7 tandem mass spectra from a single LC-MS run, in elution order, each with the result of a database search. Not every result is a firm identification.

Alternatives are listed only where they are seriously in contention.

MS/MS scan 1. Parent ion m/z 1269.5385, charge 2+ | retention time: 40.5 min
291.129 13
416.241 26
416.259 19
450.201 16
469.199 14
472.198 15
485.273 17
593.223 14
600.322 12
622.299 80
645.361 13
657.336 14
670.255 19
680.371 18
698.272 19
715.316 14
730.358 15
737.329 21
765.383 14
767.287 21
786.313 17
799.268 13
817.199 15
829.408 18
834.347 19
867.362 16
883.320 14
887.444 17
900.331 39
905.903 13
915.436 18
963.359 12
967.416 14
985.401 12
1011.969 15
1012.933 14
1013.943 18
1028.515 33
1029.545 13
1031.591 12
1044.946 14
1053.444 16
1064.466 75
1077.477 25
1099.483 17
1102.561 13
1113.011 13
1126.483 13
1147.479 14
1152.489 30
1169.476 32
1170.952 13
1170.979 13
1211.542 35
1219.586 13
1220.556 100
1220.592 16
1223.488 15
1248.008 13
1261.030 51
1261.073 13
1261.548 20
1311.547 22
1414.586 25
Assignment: SLSKS[Phospho]DSDLLTC[Carbamidomethyl]SPTEDATMGSR
Match confidence: 50%
Not ruled out: S[Phospho]LSKSDSDLLTC[Carbamidomethyl]SPTEDATMGSR (25%); SLS[Phospho]KSDSDLLTC[Carbamidomethyl]SPTEDATMGSR (15%); SLSKSDS[Phospho]DLLTC[Carbamidomethyl]SPTEDATMGSR (5%)
Positional isomers that this scan does not fully resolve.
Observed mass: 2537.062 Da
Annotated peaks (first sequence):
291.129 13 ?
416.241 26 ?
416.259 19 b4
450.201 16 ?
469.199 14 ?
472.198 15 ?
485.273 17 b5-98
593.223 14 ?
600.322 12 ?
622.299 80 y6
645.361 13 ?
657.336 14 ?
670.255 19 ?
680.371 18 ?
698.272 19 b6
715.316 14 ?
730.358 15 ?
737.329 21 y7
765.383 14 ?
767.287 21 b7-18
786.313 17 ?
799.268 13 ?
817.199 15 ?
829.408 18 ?
834.347 19 ?
867.362 16 ?
883.320 14 b8-17
887.444 17 ?
900.331 39 b8
905.903 13 ?
915.436 18 b9-98
963.359 12 ?
967.416 14 y9
985.401 12 b18-18(2+)
1011.969 15 ?
1012.933 14 y19-98(2+)
1013.943 18 ?
1028.515 33 b10-98
1029.545 13 ?
1031.591 12 ?
1044.946 14 b19(2+)
1053.444 16 ?
1064.466 75 y10
1077.477 25 ?
1099.483 17 ?
1102.561 13 ?
1113.011 13 ?
1126.483 13 b10
1147.479 14 ?
1152.489 30 ?
1169.476 32 y21(2+)
1170.952 13 ?
1170.979 13 ?
1211.542 35 ?
1219.586 13 ?
1220.556 100 p-98(2+)
1220.592 16 ?
1223.488 15 ?
1248.008 13 ?
1261.030 51 p-17(2+)
1261.073 13 ?
1261.548 20 ?
1311.547 22 y12
1414.586 25 ?

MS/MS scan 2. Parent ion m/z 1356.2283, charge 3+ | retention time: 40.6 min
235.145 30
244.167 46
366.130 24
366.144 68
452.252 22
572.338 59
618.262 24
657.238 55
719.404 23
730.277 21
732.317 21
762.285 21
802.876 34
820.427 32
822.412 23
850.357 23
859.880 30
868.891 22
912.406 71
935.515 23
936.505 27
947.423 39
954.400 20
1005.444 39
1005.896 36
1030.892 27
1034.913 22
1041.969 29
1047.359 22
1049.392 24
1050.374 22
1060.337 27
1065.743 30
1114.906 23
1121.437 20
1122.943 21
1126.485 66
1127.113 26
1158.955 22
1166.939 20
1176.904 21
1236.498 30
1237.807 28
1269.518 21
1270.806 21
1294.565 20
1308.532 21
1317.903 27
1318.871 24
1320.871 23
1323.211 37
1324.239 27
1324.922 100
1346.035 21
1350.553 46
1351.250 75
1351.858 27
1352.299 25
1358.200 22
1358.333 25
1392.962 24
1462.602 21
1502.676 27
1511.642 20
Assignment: YVES[Phospho]DDEKPLDDETVNEDASNENSENDITM[Oxidation]QSLPK
Match confidence: 50%
Not ruled out: YVESDDEKPLDDETVNEDASNENS[Phospho]ENDITM[Oxidation]QSLPK (5%)
Positional isomers that this scan does not fully resolve.
Observed mass: 4065.663 Da
Annotated peaks (first sequence):
235.145 30 a2
244.167 46 y2
366.130 24 ?
366.144 68 ?
452.252 22 ?
572.338 59 y5
618.262 24 ?
657.238 55 ?
719.404 23 ?
730.277 21 ?
732.317 21 ?
762.285 21 ?
802.876 34 ?
820.427 32 y7
822.412 23 ?
850.357 23 ?
859.880 30 y15-17(2+)
868.891 22 ?
912.406 71 ?
935.515 23 ?
936.505 27 ?
947.423 39 y17(2+)
954.400 20 ?
1005.444 39 ?
1005.896 36 ?
1030.892 27 ?
1034.913 22 ?
1041.969 29 ?
1047.359 22 ?
1049.392 24 ?
1050.374 22 ?
1060.337 27 ?
1065.743 30 ?
1114.906 23 ?
1121.437 20 ?
1122.943 21 b19(2+)
1126.485 66 y20(2+)
1127.113 26 ?
1158.955 22 ?
1166.939 20 ?
1176.904 21 ?
1236.498 30 ?
1237.807 28 ?
1269.518 21 ?
1270.806 21 ?
1294.565 20 ?
1308.532 21 ?
1317.903 27 ?
1318.871 24 ?
1320.871 23 ?
1323.211 37 ?
1324.239 27 ?
1324.922 100 ?
1346.035 21 ?
1350.553 46 p-17(3+)
1351.250 75 ?
1351.858 27 ?
1352.299 25 ?
1358.200 22 ?
1358.333 25 ?
1392.962 24 ?
1462.602 21 ?
1502.676 27 ?
1511.642 20 ?

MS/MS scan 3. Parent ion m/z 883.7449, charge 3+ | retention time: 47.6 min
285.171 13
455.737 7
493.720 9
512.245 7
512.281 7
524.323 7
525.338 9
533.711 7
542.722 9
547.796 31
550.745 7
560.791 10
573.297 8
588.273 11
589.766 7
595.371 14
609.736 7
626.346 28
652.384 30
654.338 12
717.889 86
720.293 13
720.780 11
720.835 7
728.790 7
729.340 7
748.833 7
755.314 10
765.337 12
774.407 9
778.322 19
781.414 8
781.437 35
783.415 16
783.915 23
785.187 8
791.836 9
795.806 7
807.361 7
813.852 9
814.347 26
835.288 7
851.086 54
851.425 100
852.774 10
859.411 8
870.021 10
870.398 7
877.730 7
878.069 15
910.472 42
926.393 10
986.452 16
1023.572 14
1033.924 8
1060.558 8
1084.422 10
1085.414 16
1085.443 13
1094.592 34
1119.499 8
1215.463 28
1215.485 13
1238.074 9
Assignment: RQESSS[Phospho]SLEMPSGVALEEGAHVLR
Match confidence: 50%
Not ruled out: RQESSSS[Phospho]LEMPSGVALEEGAHVLR (35%); RQES[Phospho]SSSLEMPSGVALEEGAHVLR (5%); RQESS[Phospho]SSLEMPSGVALEEGAHVLR (5%)
Positional isomers that this scan does not fully resolve.
Observed mass: 2648.213 Da
Annotated peaks (first sequence):
285.171 13 b2
455.737 7 y8(2+)
493.720 9 ?
512.245 7 ?
512.281 7 y9(2+)
524.323 7 y4
525.338 9 ?
533.711 7 b9-18(2+)
542.722 9 b9(2+)
547.796 31 y10(2+)
550.745 7 ?
560.791 10 ?
573.297 8 ?
588.273 11 b5
589.766 7 ?
595.371 14 y5
609.736 7 ?
626.346 28 ?
652.384 30 y6
654.338 12 ?
717.889 86 y14(2+)
720.293 13 b13-17(2+)
720.780 11 ?
720.835 7 ?
728.790 7 b13(2+)
729.340 7 b14-98(2+)
748.833 7 ?
755.314 10 ?
765.337 12 ?
774.407 9 y15-18(2+)
778.322 19 b14(2+)
781.414 8 ?
781.437 35 y7
783.415 16 y15(2+)
783.915 23 y15(2+) isotope
785.187 8 ?
791.836 9 ?
795.806 7 ?
807.361 7 ?
813.852 9 b15(2+)
814.347 26 ?
835.288 7 ?
851.086 54 p-98(3+)
851.425 100 p-98(3+) isotope
852.774 10 ?
859.411 8 ?
870.021 10 ?
870.398 7 b16(2+)
877.730 7 p-18(3+)
878.069 15 p-17(3+)
910.472 42 y8
926.393 10 b17-17(2+)
986.452 16 b9-98
1023.572 14 y9
1033.924 8 ?
1060.558 8 ?
1084.422 10 b9
1085.414 16 ?
1085.443 13 ?
1094.592 34 y10
1119.499 8 ?
1215.463 28 b10
1215.485 13 ?
1238.074 9 b23(2+)

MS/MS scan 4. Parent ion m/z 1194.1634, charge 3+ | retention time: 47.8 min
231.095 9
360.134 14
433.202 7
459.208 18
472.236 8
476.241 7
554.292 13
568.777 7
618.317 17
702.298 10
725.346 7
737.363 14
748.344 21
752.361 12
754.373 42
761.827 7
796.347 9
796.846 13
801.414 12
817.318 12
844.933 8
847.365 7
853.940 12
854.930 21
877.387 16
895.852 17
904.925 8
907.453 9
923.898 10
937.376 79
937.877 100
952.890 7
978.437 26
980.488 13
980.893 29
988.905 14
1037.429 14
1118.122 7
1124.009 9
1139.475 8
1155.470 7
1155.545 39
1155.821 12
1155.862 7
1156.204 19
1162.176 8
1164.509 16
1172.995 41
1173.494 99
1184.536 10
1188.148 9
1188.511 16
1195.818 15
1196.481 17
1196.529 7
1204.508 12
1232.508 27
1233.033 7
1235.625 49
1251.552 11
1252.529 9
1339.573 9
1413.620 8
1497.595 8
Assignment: TEEVQDDNWGETTTAITGTSEHS[Phospho]IS[Phospho]QEDIAR
Match confidence: 40%
Not ruled out: TEEVQDDNWGETTTAITGTS[Phospho]EHSIS[Phospho]QEDIAR (15%); TEEVQDDNWGETTTAITGTS[Phospho]EHS[Phospho]ISQEDIAR (15%); TEEVQDDNWGETTTAITGT[Phospho]SEHSIS[Phospho]QEDIAR (5%)
Positional isomers that this scan does not fully resolve.
Observed mass: 3579.468 Da
Annotated peaks (first sequence):
231.095 9 b2
360.134 14 b3
433.202 7 ?
459.208 18 b4
472.236 8 ?
476.241 7 ?
554.292 13 ?
568.777 7 ?
618.317 17 ?
702.298 10 b6
725.346 7 ?
737.363 14 ?
748.344 21 ?
752.361 12 ?
754.373 42 ?
761.827 7 ?
796.347 9 y14-98(2+)
796.846 13 y14-98(2+) isotope
801.414 12 ?
817.318 12 b7
844.933 8 ?
847.365 7 ?
853.940 12 ?
854.930 21 ?
877.387 16 ?
895.852 17 y15(2+)
904.925 8 ?
907.453 9 ?
923.898 10 ?
937.376 79 ?
937.877 100 ?
952.890 7 ?
978.437 26 ?
980.488 13 ?
980.893 29 ?
988.905 14 ?
1037.429 14 ?
1118.122 7 ?
1124.009 9 ?
1139.475 8 y20(2+)
1155.470 7 ?
1155.545 39 ?
1155.821 12 ?
1155.862 7 ?
1156.204 19 ?
1162.176 8 ?
1164.509 16 ?
1172.995 41 ?
1173.494 99 ?
1184.536 10 ?
1188.148 9 p-18(3+)
1188.511 16 ?
1195.818 15 ?
1196.481 17 ?
1196.529 7 ?
1204.508 12 ?
1232.508 27 y22(2+)
1233.033 7 ?
1235.625 49 ?
1251.552 11 ?
1252.529 9 ?
1339.573 9 ?
1413.620 8 ?
1497.595 8 y26(2+)

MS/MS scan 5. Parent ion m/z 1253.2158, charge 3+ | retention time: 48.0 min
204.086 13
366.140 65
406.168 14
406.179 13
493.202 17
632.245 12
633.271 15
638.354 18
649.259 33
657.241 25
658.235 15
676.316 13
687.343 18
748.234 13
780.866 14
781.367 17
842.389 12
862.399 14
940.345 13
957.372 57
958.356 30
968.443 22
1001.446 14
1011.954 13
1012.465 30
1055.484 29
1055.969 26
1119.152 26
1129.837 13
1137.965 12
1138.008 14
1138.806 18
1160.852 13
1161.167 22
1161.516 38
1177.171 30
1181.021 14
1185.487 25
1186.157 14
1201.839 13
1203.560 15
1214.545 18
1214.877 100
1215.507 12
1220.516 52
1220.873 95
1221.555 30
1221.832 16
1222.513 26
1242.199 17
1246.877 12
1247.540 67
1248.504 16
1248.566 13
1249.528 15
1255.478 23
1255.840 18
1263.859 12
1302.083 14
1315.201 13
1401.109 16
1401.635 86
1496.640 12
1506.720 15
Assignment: NYQSSS[Phospho]PLPTVGSSYSSPDYSLQHFSSSPESQAR
Match confidence: 70%
Not ruled out: NYQSS[Phospho]SPLPTVGSSYSSPDYSLQHFSSSPESQAR (15%)
Positional isomers that this scan does not fully resolve.
Observed mass: 3756.626 Da
Annotated peaks (first sequence):
204.086 13 ?
366.140 65 ?
406.168 14 b3
406.179 13 ?
493.202 17 b4
632.245 12 ?
633.271 15 ?
638.354 18 ?
649.259 33 b6-98
657.241 25 ?
658.235 15 ?
676.316 13 ?
687.343 18 y6
748.234 13 ?
780.866 14 y14(2+)
781.367 17 y14(2+) isotope
842.389 12 ?
862.399 14 y15(2+)
940.345 13 b8-17
957.372 57 b8
958.356 30 ?
968.443 22 y17(2+)
1001.446 14 ?
1011.954 13 y18(2+)
1012.465 30 y18(2+) isotope
1055.484 29 y19(2+)
1055.969 26 ?
1119.152 26 ?
1129.837 13 ?
1137.965 12 ?
1138.008 14 ?
1138.806 18 ?
1160.852 13 ?
1161.167 22 ?
1161.516 38 ?
1177.171 30 ?
1181.021 14 ?
1185.487 25 ?
1186.157 14 ?
1201.839 13 ?
1203.560 15 ?
1214.545 18 y11-18
1214.877 100 ?
1215.507 12 y22-17(2+)
1220.516 52 ?
1220.873 95 ?
1221.555 30 ?
1221.832 16 ?
1222.513 26 ?
1242.199 17 ?
1246.877 12 ?
1247.540 67 p-17(3+)
1248.504 16 ?
1248.566 13 ?
1249.528 15 ?
1255.478 23 ?
1255.840 18 ?
1263.859 12 ?
1302.083 14 y24(2+)
1315.201 13 ?
1401.109 16 y26(2+)
1401.635 86 ?
1496.640 12 ?
1506.720 15 ?

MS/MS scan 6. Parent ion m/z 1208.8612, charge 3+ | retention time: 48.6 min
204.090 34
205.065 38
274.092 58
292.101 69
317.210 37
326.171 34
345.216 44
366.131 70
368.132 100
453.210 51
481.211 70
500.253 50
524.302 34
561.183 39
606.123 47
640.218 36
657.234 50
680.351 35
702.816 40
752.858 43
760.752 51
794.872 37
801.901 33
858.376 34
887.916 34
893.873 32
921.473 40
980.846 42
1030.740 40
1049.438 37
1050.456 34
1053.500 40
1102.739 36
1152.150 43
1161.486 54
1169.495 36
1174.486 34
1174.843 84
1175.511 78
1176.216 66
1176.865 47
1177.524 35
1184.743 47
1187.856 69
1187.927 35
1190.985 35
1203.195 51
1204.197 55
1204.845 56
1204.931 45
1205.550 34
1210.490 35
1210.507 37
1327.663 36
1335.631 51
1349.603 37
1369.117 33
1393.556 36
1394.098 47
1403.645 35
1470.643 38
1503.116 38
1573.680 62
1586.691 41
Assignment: M[Oxidation]GYLPVQTVLEGDNM[Oxidation]ETPASSPQLS[Phospho]HDDTHSR
Match confidence: 25%
Not ruled out: M[Oxidation]GYLPVQTVLEGDNM[Oxidation]ETPASS[Phospho]PQLSHDDTHSR (20%); M[Oxidation]GYLPVQTVLEGDNM[Oxidation]ETPAS[Phospho]SPQLSHDDTHSR (10%); M[Oxidation]GYLPVQTVLEGDNM[Oxidation]ET[Phospho]PASSPQLSHDDTHSR (5%)
Positional isomers that this scan does not fully resolve.
Observed mass: 3623.562 Da
Annotated peaks (first sequence):
204.090 34 ?
205.065 38 b2
274.092 58 ?
292.101 69 ?
317.210 37 ?
326.171 34 ?
345.216 44 ?
366.131 70 ?
368.132 100 b3
453.210 51 ?
481.211 70 b4
500.253 50 y4
524.302 34 ?
561.183 39 ?
606.123 47 ?
640.218 36 ?
657.234 50 ?
680.351 35 ?
702.816 40 ?
752.858 43 ?
760.752 51 ?
794.872 37 ?
801.901 33 ?
858.376 34 ?
887.916 34 ?
893.873 32 ?
921.473 40 ?
980.846 42 ?
1030.740 40 ?
1049.438 37 ?
1050.456 34 ?
1053.500 40 ?
1102.739 36 ?
1152.150 43 ?
1161.486 54 ?
1169.495 36 ?
1174.486 34 ?
1174.843 84 ?
1175.511 78 ?
1176.216 66 p-98(3+)
1176.865 47 ?
1177.524 35 y10-98
1184.743 47 ?
1187.856 69 ?
1187.927 35 ?
1190.985 35 ?
1203.195 51 p-17(3+)
1204.197 55 ?
1204.845 56 ?
1204.931 45 ?
1205.550 34 ?
1210.490 35 ?
1210.507 37 ?
1327.663 36 ?
1335.631 51 ?
1349.603 37 ?
1369.117 33 ?
1393.556 36 ?
1394.098 47 ?
1403.645 35 ?
1470.643 38 ?
1503.116 38 ?
1573.680 62 ?
1586.691 41 ?

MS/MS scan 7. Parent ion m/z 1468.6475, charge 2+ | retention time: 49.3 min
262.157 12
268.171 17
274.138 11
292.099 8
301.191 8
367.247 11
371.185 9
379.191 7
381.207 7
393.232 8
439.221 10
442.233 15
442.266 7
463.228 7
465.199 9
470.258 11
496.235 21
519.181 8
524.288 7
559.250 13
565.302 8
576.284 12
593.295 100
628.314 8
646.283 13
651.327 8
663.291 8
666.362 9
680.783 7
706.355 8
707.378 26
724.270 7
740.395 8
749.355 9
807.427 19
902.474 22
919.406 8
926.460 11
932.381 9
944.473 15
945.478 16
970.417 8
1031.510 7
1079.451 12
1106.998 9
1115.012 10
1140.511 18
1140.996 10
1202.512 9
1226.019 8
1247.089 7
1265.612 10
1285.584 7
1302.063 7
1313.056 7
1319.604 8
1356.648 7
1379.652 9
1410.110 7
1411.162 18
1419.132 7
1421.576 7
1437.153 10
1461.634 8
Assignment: VSSPVASGM[Oxidation]SS[Phospho]PSGGSTVSFSHTLPDFSK
Match confidence: 25%
Not ruled out: VSSPVASGM[Oxidation]SSPSGGS[Phospho]TVSFSHTLPDFSK (20%); VSSPVAS[Phospho]GM[Oxidation]SSPSGGSTVSFSHTLPDFSK (15%); VSSPVASGM[Oxidation]SSPS[Phospho]GGSTVSFSHTLPDFSK (15%)
Positional isomers that this scan does not fully resolve.
Observed mass: 2935.280 Da
Annotated peaks (first sequence):
262.157 12 ?
268.171 17 ?
274.138 11 b3
292.099 8 ?
301.191 8 ?
367.247 11 ?
371.185 9 b4
379.191 7 ?
381.207 7 y3
393.232 8 ?
439.221 10 ?
442.233 15 ?
442.266 7 a5
463.228 7 ?
465.199 9 ?
470.258 11 b5
496.235 21 y4
519.181 8 ?
524.288 7 ?
559.250 13 PVASGM[Oxidation] internal
565.302 8 ?
576.284 12 ?
593.295 100 y5
628.314 8 b7
646.283 13 ?
651.327 8 ?
663.291 8 ?
666.362 9 ?
680.783 7 ?
706.355 8 ?
707.378 26 ?
724.270 7 ?
740.395 8 ?
749.355 9 ?
807.427 19 y7
902.474 22 ?
919.406 8 b10
926.460 11 y8-18
932.381 9 ?
944.473 15 y8
945.478 16 y8 isotope
970.417 8 ?
1031.510 7 y9
1079.451 12 ?
1106.998 9 ?
1115.012 10 ?
1140.511 18 ?
1140.996 10 ?
1202.512 9 ?
1226.019 8 ?
1247.089 7 ?
1265.612 10 y11
1285.584 7 ?
1302.063 7 ?
1313.056 7 ?
1319.604 8 ?
1356.648 7 ?
1379.652 9 ?
1410.110 7 y28-18(2+)
1411.162 18 ?
1419.132 7 y28(2+)
1421.576 7 ?
1437.153 10 ?
1461.634 8 ?

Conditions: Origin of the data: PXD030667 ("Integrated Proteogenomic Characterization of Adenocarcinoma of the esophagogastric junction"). Species: Homo sapiens. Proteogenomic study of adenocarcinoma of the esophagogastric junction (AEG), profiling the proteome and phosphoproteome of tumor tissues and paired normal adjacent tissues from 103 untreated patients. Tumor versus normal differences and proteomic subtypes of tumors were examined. The digest was prepared with trypsin. For these measurements the instrument was autoflex.